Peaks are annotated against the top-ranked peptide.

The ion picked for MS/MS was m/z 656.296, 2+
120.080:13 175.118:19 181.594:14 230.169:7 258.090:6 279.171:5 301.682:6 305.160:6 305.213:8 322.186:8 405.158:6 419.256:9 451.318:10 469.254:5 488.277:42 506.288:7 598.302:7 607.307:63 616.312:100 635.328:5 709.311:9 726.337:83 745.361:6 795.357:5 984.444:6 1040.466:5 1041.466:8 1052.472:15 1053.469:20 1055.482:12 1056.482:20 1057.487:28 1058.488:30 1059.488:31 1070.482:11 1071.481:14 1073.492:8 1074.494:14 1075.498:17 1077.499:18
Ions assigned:
175.12 y1
322.19 y2
469.25 y3
726.34 y5
419.26 b1
305.16 y2-NH3
709.31 y5-NH3
795.36 y6-H3PO4
488.28 b2-H3PO4
745.36 b4-H3PO4
607.31 parent-H3PO4++
405.16 PC[Carbamidomethyl]F internal
120.08 F immonium
305.21 intact tag
Sequence: [TMTpro]-NS[Phospho]PC[Carbamidomethyl]FFR (99%)
Formula: C49[13C]7H84N13[15N]2O17PS; Intensity explained: 40%; Protein match: Phosphodiesterase (Pde4b, Q8VBU5); Residues: 53-59; Order not fixed by the main ion series: P3-C4

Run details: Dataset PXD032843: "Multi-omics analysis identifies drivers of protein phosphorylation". The origin of the sample is Mus musculus. Sample conditions: strain: Collaborative Cross strains (mixed in multiplex); material: heart; treatment: fasted 6 hours; extract: Fe-NTA phosphopeptide enrichment; multiplexed samples: male and female mice of 58 Collaborative Cross strains plus pooled reference. Enzyme used for proteolysis: trypsin. Fragmented using HCD.